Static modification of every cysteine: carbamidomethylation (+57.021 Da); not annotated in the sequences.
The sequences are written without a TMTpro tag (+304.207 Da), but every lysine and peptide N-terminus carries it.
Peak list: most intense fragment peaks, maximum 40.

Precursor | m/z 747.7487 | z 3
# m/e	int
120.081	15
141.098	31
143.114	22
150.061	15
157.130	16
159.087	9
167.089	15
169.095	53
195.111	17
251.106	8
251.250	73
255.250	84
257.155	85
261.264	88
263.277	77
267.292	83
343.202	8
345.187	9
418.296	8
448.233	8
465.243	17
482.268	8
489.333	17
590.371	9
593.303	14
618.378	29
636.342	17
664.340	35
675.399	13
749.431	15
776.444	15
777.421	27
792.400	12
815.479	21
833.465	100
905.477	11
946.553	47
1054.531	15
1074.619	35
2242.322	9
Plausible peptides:
* LAEGTGLQIPPAAQQALQM | secure
Modifications: only the fixed ones
Calculated mass: 2240.2159 Da
Intensity explained: 27%
Measured neutral mass: 2240.224 Da
Termini: one end was not made by the enzyme
Peak identities:
* 150.061 = y1+
* 1054.531 = y10+
* 418.296 = b1+
* 489.333 = b2+
* 618.378 = b3+
* 675.399 = b4+
* 776.444 = b5+
* 833.465 = b6+
* 946.553 = b7+
* 1074.619 = b8+
* 465.243 = internal PPAAQ
* 593.303 = internal PPAAQQ

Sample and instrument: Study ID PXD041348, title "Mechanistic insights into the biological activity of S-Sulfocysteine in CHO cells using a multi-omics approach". The sample was obtained from Cricetulus griseus. enzyme=trypsin. Acquisition was done on timsTOF Pro.